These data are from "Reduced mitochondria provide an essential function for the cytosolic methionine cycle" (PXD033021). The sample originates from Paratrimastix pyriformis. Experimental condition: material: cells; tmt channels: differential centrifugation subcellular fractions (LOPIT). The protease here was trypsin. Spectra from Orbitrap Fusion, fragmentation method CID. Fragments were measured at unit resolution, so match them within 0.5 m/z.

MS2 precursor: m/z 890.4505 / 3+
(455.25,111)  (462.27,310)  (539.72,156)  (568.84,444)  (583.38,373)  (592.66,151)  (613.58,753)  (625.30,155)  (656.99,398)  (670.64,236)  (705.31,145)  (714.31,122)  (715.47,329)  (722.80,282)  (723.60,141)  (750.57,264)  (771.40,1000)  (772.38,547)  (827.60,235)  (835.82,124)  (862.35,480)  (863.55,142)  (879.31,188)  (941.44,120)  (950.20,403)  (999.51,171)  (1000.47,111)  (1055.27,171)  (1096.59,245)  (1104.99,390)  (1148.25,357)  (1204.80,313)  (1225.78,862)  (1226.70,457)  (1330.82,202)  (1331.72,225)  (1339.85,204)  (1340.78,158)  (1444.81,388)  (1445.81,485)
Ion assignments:
m/z 462.27: y4
m/z 999.51: y9
m/z 1225.78: y11 +PE
m/z 613.58: y11^2
m/z 1339.85: y12 +N
m/z 670.64: y12^2
m/z 715.47: b5
m/z 862.35: b6 +F
m/z 1096.59: b8 +SM[Oxidation]
m/z 1330.82: b10 +SF
m/z 1444.81: b11 +N
m/z 722.80: b11^2
m/z 835.82: b13^2 +PE
m/z 950.20: b15^2 +LD
m/z 1055.27: b17^2 +PL
m/z 1104.99: b18^2 +V
m/z 1204.80: b20^2 +EA
m/z 771.40: y7 or b12^2
m/z 1000.47: y9 iso1
m/z 1226.70: y11 iso1
m/z 1340.78: y12 iso1
Best candidate: [TMT6plex]-IVDSAFSM[Oxidation]SFNPELDPLVEASR, 90%
Modified residues: a TMT 6/10/11-plex tag on the N-terminus and oxidation on M8
Elemental formula: C115[13C]4H186N27[15N]O39S
Monoisotopic mass: 2668.3257 Da
Intensity explained: 61%
Backbone bonds with an ion: 10 of 21
Protein's organism: Paratrimastix pyriformis
Precursor neutral mass: 2668.330 Da
Residues the ladder does not order: I1-A5, S7-M8, S9-F10, P12-E13, L14-D15, P16-L17, E19-A20, S21-R22